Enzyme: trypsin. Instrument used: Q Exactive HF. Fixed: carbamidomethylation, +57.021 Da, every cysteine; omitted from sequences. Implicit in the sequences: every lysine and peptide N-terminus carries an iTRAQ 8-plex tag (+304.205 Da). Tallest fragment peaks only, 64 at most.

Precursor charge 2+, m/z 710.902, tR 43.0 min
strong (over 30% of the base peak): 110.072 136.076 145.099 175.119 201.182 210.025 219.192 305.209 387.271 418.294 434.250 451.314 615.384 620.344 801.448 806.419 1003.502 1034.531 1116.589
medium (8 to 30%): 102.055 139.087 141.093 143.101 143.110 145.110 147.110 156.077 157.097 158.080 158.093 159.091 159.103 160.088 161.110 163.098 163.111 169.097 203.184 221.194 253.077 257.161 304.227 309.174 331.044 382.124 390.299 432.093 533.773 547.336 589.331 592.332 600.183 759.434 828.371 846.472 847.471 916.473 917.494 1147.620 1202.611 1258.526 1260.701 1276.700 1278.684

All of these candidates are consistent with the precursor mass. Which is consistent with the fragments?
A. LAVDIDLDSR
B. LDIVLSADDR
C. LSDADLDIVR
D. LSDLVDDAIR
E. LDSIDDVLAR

Option C. A count of matched b and y ions gives 3 for A, 3 for B, 10 for C, 6 for D and 5 for E.

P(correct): 0.99
Fragment matches: y1-NH3+ 158.093 | y1+ 175.119 | y2-NH3+ 257.161 | y3+ 387.271 | a1+ 390.299 | b1+ 418.294 | y5+ 615.384 | y7+ 801.448 | b5+ 806.419 | y8+ 916.473 | y9+ 1003.502 | b7+ 1034.531 | b8+ 1147.620